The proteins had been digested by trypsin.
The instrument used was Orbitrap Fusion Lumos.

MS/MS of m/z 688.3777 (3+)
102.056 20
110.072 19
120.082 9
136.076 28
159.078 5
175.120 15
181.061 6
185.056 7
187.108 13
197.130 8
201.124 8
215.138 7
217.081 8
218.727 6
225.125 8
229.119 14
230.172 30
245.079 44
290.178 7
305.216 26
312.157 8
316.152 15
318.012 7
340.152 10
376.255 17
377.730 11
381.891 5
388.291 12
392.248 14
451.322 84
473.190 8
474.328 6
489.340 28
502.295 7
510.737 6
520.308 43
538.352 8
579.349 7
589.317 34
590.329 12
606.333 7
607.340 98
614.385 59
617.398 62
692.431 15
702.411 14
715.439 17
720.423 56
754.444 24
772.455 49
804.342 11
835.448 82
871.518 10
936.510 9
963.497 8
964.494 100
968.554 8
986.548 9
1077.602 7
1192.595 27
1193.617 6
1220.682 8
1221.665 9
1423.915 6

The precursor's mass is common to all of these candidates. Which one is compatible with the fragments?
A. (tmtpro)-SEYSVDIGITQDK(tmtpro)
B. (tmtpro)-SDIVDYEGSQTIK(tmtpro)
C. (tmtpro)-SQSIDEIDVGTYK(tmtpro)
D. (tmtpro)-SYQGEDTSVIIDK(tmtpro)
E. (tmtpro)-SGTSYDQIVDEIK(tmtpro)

C: (tmtpro)-SQSIDEIDVGTYK(tmtpro). Tally of matched b and y ions: 2 for A, 2 for B, 13 for C, 2 for D and 2 for E.

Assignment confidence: 99%
Peaks accounted for: y1 (451.322) | y2 (614.385) | y3 (715.439) | y4 (772.455) | y5 (871.518) | y6 (986.548) | b1 (392.248) | b2 (520.308) | b3 (607.340) | b4 (720.423) | b5 (835.448) | b6 (964.494) | b8 (1192.595) | y4-H2O (754.444) | y4-H2O^2 (377.730) | y6-H2O (968.554) | y8-NH3^2 (606.333) | b2-H2O (502.295) | b4-H2O (702.411) | a3 (579.349) | a4 (692.431) | internal-GT (159.078) | internal-SI (201.124) | internal-DE-CO (217.081) | internal-ID (229.119) | internal-DE (245.079) | internal-SID (316.152) | internal-DEID (473.190) | Imm-E (102.056) | Imm-Y (136.076) | intact tag (305.216)